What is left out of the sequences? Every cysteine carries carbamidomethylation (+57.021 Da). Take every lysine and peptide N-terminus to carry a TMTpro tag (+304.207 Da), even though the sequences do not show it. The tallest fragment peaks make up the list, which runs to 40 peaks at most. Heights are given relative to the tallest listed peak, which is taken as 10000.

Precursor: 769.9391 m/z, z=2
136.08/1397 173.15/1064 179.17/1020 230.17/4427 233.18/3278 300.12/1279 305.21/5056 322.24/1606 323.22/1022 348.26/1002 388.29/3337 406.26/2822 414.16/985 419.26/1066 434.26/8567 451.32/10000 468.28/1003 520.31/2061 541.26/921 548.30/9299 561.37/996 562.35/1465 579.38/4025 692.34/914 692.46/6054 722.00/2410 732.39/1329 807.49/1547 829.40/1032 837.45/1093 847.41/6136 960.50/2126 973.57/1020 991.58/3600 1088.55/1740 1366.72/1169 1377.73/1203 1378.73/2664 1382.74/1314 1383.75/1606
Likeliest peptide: ENPSDLQK (confident, 99%)
PTMs: only the fixed ones
Error: +2.6 ppm
Intensity explained: 69%
Bonds covered: 6 of 7
Ions assigned: 300.12 is internal PSD | 305.21 is cleaved tag | 406.26 is a1 | 414.16 is internal NPSD | 434.26 is b1 | 451.32 is y1 | 520.31 is a2 | 541.26 is internal PSDLQ | 548.30 is b2 | 561.37 is y2-H2O | 562.35 is y2-NH3 | 579.38 is y2 | 692.46 is y3 | 732.39 is b4 | 807.49 is y4 | 829.40 is b5-H2O | 847.41 is b5 | 960.50 is b6 | 973.57 is y6-H2O | 991.58 is y6 | 1088.55 is b7

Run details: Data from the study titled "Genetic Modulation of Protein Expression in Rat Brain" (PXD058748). The sample is from Rattus norvegicus. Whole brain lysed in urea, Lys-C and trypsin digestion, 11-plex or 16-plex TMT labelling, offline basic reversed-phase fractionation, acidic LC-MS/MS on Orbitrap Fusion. Experimental condition: material: whole brain. The protein sample was treated with trypsin for digestion. Acquisition: HCD on Orbitrap Fusion.